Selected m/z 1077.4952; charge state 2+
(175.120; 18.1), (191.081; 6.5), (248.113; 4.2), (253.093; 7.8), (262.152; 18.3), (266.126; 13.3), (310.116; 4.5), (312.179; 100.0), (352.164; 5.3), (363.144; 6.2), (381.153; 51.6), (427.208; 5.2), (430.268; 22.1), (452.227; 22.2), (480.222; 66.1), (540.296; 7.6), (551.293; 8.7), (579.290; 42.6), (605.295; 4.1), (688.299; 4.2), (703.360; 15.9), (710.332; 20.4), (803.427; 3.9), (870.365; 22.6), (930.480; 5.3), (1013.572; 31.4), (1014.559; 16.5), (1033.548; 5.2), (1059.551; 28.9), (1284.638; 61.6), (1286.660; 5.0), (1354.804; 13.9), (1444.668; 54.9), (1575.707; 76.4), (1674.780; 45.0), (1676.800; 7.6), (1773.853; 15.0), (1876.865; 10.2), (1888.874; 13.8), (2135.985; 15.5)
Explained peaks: 175.120 (y1 +R), 312.179 (y2 +H), 427.208 (y3 +D), 540.296 (y4 +L), 703.360 (y5 +Y), 930.480 (y7 +QV), 1284.638 (y10 +PEQ), 1444.668 (y11 +C[Carbamidomethyl]), 1575.707 (y12 +M), 1674.780 (y13 +V), 1773.853 (y14 +V), 1888.874 (y15 +D), 266.126 (b3 +AGH), 381.153 (b4 +D), 480.222 (b5 +V), 579.290 (b6 +V), 710.332 (b7 +M), 870.365 (b8 +C[Carbamidomethyl]), 248.113 (b3-18), 363.144 (b4-18), 452.227 (a5), 551.293 (a6), 253.093 (internal-HD), 310.116 (internal-GHD), 352.164 (internal-HDV)
ID: AGHDVVMC[Carbamidomethyl]PEQQVYLDHR (prob. 99%)
Modified residues: carbamidomethylation on C8
Molecular formula: C91H140N28O29S2
Monoisotopic mass: 2152.9782 Da
Error: -1.1 ppm
Share of listed intensity explained: 78%
Cleavages seen: 12 of 17
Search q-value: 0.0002
Protein match: beta-N-acetylhexosaminidase (exo I2, A0ABY3Z5X8)
Location: 409-426
Observed mass: 2152.976 Da
Order taken from the database: A1-H3, P9-Q11, Q12-V13

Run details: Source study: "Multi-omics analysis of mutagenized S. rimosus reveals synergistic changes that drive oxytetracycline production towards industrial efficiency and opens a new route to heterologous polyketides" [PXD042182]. The sample originates from Streptomyces rimosus subsp. rimosus. Sample conditions: material: cells. Enzymatic digestion was performed using trypsin. Instrument used: Q Exactive HF. The peak lists were processed by MaxQuant, which moves fragments of known charge to their 1+ m/z.